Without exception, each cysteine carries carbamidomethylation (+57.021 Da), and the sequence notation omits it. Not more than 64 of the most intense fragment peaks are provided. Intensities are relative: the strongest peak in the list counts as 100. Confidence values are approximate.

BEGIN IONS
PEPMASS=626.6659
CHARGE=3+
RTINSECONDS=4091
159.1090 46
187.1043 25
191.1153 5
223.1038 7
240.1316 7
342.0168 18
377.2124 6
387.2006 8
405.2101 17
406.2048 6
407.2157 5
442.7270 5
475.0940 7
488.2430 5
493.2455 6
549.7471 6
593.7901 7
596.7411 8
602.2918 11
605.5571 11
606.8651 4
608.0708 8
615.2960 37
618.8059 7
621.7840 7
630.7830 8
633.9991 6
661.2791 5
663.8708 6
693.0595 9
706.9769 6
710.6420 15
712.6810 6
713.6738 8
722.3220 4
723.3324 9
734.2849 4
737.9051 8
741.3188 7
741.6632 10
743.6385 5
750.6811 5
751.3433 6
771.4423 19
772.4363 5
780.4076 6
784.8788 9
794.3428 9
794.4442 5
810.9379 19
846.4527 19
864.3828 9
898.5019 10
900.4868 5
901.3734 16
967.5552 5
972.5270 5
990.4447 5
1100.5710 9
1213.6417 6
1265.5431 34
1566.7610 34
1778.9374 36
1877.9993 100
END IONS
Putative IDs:
#1 VSAFFLLEAEPEEIRK	90%
Mods: none
Intensity explained: 37%
Bonds covered: 9 of 15
Protein: Adenylate kinase (adkA, A0A1N5VZU7)
Taxon: Cuniculiplasma divulgatum
Order not shown by the fragments: E8-A9, P11-K16
Peak identities:
187.1043 → b2
240.1316 → b3-H2O
377.2124 → y6-H2O++
387.2006 → b4-H2O
405.2101 → b4
663.8708 → y11++
771.4423 → y6
810.9379 → y13++
846.4527 → y14++
900.4868 → y7
1100.5710 → y9
1213.6417 → y10
1778.9374 → y15
1877.9993 → parent

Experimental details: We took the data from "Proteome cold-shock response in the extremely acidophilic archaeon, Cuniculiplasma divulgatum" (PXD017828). Species sampled: Cuniculiplasma divulgatum. Sample details: strain: S5 (JCM 30642T); material: cells; medium: modified DSMZ medium 88. Digestion of the proteins employed trypsin.